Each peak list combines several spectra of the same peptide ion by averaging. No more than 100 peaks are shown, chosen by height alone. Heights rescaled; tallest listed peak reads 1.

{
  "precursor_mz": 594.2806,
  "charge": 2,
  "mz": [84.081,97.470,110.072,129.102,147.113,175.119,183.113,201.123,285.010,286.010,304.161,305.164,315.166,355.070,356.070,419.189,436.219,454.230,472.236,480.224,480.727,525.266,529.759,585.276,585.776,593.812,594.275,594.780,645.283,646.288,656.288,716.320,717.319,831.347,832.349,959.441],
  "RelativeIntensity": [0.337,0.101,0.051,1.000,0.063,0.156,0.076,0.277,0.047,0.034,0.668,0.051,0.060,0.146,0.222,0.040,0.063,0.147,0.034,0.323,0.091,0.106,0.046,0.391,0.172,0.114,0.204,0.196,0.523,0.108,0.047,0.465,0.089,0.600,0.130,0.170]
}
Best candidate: EVKDAPEDER
Estimated probability: 99%
Mods: none
Chemical formula: C48H78N14O21
Calculated mass: 1186.5466 Da
Explained intensity: 73%
Protein: GTP pyrophosphokinase (relA, P0AG20)
Protein's organism: Escherichia coli
Order taken from the database: P6-E7
Peaks accounted for: 175.12 (y_1); 304.16 (y_2); 419.19 (y_3); 645.28 (y_5); 716.32 (y_6); 831.35 (y_7); 959.44 (y_8); 480.22 (y_8^2); 529.76 (y_9^2); 472.24 (b_4); 454.23 (b_4-H2O); 525.27 (b_5-H2O); 201.12 (a_2); 585.28 (parent-H2O^2); 594.28 (parent^2); 315.17 (int. KDA); 84.08 (Imm-K-NH3); 305.16 (y_2 M+1); 480.73 (y_8^2 M+1); 585.78 (parent-H2O^2 M+1); 594.78 (parent^2 M+1); 646.29 (y_5 M+1); 717.32 (y_6 M+1); 832.35 (y_7 M+1)

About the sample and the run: Organism(s): Escherichia coli. Frag. method: HCD.